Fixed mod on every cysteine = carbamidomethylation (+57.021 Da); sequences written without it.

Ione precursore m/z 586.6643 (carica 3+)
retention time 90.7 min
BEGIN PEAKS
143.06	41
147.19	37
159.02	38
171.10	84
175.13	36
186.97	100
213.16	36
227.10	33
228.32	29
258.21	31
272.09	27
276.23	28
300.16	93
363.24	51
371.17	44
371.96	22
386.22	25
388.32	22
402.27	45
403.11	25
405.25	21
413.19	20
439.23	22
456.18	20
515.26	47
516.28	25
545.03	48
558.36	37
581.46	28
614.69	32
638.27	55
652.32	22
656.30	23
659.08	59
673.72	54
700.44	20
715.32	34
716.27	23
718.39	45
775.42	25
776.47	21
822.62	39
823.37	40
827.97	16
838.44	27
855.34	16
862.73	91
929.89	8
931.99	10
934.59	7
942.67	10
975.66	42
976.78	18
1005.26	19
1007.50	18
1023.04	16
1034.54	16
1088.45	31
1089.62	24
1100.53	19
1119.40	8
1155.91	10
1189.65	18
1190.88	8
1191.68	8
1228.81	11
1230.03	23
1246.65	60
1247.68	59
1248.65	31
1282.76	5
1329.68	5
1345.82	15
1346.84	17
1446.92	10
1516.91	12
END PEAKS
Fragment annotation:
ion	m/z
y1 +K	147.19
y2 +E	276.23
y3 +S	363.24
y5 +FK	638.27
y6 +H	775.42
y6++	388.32
y7 +S	862.73
y8 +L	975.66
y9 +L	1088.45
y9++	545.03
y10 +T	1189.65
y11 +G	1246.65
y12 +V	1345.82
y12++	673.72
y15++ +GEL	823.37
b2 +IG	171.10
b3 +E	300.16
b4 +L	413.19
b7-H2O	652.32
a2	143.06
a3	272.09
y8 13C	976.78
y9 13C	1089.62
y11 13C	1247.68
Call: IGELVGTLLSHFKSEK (near certain, 99%)
Chemical formula: C80H132N20O24 | Calculated monoisotopic mass: 1756.9723 Da | Precursor error: -0.7 ppm | Matched intensity: 44% | Species: Danio rerio | Residues the ladder does not order: F12-K13

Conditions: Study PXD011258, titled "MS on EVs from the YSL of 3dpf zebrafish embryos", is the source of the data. The sample comes from Danio rerio. Digestion: trypsin. Instrument = LTQ Orbitrap; fragmentation = HCD. Fragment tolerance: 0.5 m/z.